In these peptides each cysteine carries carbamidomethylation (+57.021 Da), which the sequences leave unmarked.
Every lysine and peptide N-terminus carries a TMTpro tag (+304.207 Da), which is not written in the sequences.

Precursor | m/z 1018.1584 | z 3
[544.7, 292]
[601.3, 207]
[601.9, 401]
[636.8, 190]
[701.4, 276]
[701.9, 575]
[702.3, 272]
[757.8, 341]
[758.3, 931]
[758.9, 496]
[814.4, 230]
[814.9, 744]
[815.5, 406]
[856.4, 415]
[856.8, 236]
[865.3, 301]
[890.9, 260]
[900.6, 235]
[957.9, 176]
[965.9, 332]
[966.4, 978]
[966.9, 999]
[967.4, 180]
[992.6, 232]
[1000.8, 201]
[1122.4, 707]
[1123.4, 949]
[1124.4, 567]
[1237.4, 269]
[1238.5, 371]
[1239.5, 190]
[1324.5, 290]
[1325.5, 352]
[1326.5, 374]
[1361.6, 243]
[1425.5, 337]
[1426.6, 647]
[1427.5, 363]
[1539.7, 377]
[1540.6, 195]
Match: GSQGPGYHIAELLTSDPFWEDDGTR (prob. 90%)
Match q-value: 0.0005 | Protein match: Uncharacterized protein (KY5_0409c, A0A291Q1P1) | Location: 28-52 | Species: Streptomyces formicae | Observed mass: 3051.453 Da
What each peak is:
1122.4	y(9)
1237.4	y(10)
1324.5	y(11)
1425.5	y(12)
890.9	y(15)++
1238.5	y(22)++
544.7	b(8)++
601.3	b(9)++
636.8	b(10)++
758.3	b(12)++
814.9	b(13)++
865.3	b(14)++
966.4	b(16)++
701.4	b(11)++ or y(18)+++

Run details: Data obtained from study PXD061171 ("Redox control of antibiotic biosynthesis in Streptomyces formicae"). This sample is of Streptomyces formicae origin. Sample conditions: material: whole-cell biomass; medium: SFM agar; time: 5 days growth. enzyme=trypsin. Fragmentation was carried out by CID, with Orbitrap Eclipse as the instrument. The fragment scans are low resolution (about ±0.5 m/z).